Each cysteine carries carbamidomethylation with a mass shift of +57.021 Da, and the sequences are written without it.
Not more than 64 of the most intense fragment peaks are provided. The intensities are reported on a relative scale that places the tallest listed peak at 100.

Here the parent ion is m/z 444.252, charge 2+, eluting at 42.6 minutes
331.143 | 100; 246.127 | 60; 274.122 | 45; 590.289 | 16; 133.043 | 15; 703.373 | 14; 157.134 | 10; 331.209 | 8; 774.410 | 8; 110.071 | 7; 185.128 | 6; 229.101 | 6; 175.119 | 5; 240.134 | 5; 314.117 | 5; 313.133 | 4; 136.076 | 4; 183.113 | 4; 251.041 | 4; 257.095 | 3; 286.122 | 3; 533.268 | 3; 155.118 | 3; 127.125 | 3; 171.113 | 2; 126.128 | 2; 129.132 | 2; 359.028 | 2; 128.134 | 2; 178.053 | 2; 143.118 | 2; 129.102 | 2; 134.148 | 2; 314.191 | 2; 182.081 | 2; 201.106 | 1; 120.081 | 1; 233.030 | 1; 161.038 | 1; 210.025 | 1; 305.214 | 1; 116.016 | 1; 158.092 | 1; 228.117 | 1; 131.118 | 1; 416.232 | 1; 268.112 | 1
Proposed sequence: LALGSDGVR
Assignment confidence: 99%
PTMs: none
Molecular formula: C37H66N12O13
Matched intensity: 19%
Cleavages seen: 6 of 8
Neutral mass: 886.489 Da
Residues the ladder does not order: S5-D6, G7-V8
Fragment matches:
- 157.134: a2
- 158.092: y1-NH3
- 175.119: y1
- 185.128: b2
- 331.209: y3
- 533.268: y5
- 590.289: y6
- 703.373: y7
- 774.410: y8

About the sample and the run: The study covers Acyrthosiphon pisum and Mus musculus. Recorded for this sample: material: tissue membrane protein fraction (pooled TMT mix of six tissues); tmt channels: kidney, heart, brain, liver, brown adipose tissue, white adipose tissue (2 replicates each), tissue mixture; extract: SDC-ACE enriched de-palmitoylated peptides; method: TMTpro labelling, high pH RP fractionation, Orbitrap Exploris 480, HCD; fraction: high pH fraction 03. Cleavage enzyme: trypsin. MS/MS fragmentation: HCD.